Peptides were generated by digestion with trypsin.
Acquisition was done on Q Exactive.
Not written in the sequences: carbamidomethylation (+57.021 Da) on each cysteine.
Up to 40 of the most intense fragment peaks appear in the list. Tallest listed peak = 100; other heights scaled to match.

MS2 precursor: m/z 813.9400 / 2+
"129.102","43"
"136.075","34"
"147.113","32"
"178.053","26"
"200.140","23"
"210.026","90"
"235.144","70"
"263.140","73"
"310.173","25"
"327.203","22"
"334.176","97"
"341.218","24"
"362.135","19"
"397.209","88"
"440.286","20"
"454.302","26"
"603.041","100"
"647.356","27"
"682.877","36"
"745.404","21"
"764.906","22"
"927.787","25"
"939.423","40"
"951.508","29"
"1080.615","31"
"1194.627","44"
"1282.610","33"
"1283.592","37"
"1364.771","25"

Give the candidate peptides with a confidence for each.
#1 VYAVDKDLNVISYK	0.99

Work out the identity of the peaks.
129.10: y1-H2O
136.08: immonium Y
147.11: y1
235.14: a2
263.14: b2
310.17: y2
327.20: internal LNV
334.18: b3
397.21: y3
440.29: internal LNVI
647.36: y11++
682.88: y12++
951.51: y8
1194.63: y10

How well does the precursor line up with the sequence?
The deviation from the calculated m/z of 813.9405 is -0.6 ppm.

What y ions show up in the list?
y1, y2, y3, y8, y10, y11 and y12.

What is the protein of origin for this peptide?
Probable coatomer subunit beta' (copb-2, Q20168), residues 572 to 585.

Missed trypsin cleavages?
The sequence shows 1: after K6.